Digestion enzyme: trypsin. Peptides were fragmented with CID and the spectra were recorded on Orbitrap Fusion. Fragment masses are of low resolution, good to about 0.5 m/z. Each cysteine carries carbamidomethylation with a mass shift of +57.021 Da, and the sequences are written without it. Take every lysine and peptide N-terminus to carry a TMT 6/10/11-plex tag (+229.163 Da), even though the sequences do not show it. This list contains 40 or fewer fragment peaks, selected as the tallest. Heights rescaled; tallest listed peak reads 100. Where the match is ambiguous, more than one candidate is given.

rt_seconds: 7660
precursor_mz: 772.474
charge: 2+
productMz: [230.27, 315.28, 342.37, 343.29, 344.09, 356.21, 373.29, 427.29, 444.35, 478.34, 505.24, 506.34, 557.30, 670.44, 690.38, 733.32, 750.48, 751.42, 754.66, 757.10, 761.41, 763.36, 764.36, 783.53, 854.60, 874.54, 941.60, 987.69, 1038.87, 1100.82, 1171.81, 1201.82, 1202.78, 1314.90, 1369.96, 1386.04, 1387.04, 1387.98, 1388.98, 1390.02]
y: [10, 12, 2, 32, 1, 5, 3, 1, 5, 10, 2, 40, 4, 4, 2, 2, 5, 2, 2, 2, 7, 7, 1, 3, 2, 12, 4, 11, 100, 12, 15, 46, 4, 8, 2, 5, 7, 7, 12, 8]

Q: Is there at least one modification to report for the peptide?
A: Nope.

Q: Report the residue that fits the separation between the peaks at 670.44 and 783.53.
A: The separation is 113.09, consistent with leucine or isoleucine (L/I) at residue mass 113.08.

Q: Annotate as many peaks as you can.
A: y3 (373.29), y4 (444.35), y5 (557.30), y6 (670.44), y7 (783.53), y8 (854.60), y9 (941.60), y10 (1038.87), y11 (1201.82), b1 (343.29), b2 (506.34), b4 (690.38), b5 (761.41), b6 (874.54), b7 (987.69), b8 (1100.82), b9 (1171.81), b11 (1369.96), y3-NH3 (356.21), y4-NH3 (427.29), a1 (315.28), a2 (478.34), y11 13C (1202.78)

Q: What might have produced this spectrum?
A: LYPSALILAPTR
Match probability: 99%
Also possible: none close

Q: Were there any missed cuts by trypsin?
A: Missed sites: 0.

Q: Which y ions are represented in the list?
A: y3, y4, y5, y6, y7, y8, y9, y10 and y11.

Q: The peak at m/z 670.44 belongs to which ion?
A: m/z 670.44 is identified as y6, representing the last 6 residues (ILAPTR), charge 1+.

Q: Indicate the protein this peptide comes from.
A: RNA helicase (PAPYR_5201, A0ABQ8UI66), residues 250 to 261.